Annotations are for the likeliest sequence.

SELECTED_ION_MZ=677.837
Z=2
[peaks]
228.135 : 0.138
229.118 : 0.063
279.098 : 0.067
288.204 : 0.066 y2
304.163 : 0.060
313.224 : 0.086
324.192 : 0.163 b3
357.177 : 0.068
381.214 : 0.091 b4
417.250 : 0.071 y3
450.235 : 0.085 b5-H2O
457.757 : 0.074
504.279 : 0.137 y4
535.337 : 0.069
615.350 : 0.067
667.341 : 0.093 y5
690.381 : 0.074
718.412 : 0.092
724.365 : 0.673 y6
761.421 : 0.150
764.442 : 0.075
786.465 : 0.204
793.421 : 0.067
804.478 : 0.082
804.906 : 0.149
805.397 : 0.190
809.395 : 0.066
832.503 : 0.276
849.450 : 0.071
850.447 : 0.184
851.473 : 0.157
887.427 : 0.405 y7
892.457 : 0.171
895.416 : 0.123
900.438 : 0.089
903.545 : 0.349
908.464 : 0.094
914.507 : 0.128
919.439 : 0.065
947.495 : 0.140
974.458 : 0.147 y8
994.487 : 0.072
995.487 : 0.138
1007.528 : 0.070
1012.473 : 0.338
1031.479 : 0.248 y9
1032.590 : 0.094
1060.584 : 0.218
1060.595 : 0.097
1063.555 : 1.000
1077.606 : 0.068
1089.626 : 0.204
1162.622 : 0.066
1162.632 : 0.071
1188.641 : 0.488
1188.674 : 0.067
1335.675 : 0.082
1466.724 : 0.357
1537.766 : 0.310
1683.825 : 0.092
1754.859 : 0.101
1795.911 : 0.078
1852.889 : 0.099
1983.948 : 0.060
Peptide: (pyro)-QVLGSYGYSEIR
Match confidence: 99%
Calculated mass: 1353.6565 Da | Matched intensity: 22% | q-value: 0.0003

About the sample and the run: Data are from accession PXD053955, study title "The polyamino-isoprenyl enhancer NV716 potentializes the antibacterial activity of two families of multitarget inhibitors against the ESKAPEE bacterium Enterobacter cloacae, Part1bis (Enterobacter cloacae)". Sample origin: Enterobacter cloacae. Conditions of this sample: strain: ATCC 23355; material: cell lysate; extract: streptavidin enrichment of click-labelled proteins. Proteins were cut into peptides with trypsin. MS instrument: Q Exactive Plus. Where isotope peaks gave a fragment's charge, it was converted to its singly charged m/z.